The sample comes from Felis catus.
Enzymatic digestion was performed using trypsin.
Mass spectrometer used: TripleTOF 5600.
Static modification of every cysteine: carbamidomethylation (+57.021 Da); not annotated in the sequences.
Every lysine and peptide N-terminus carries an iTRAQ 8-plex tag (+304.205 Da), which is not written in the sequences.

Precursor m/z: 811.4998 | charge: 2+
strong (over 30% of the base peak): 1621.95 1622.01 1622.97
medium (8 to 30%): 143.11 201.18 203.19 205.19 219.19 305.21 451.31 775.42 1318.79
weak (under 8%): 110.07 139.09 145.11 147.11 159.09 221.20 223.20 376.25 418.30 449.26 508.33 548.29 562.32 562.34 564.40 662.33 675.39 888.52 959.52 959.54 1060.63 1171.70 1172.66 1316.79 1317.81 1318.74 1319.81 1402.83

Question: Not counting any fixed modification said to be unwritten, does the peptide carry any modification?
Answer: No, there is none to report.

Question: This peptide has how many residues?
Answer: It contains 10 residues.

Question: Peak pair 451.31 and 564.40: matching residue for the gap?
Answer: A gap of 113.09 fits leucine or isoleucine (L/I), residue mass 113.08.

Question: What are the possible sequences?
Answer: AGDNILAVLK (0.99)

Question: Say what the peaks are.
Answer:
451.31  y1+
564.40  y2+
376.25  b1+
548.29  b3+
662.33  b4+
775.42  b5+
888.52  b6+
959.54  b7+
1171.70  b9+
1622.01  p+
305.21  tag ion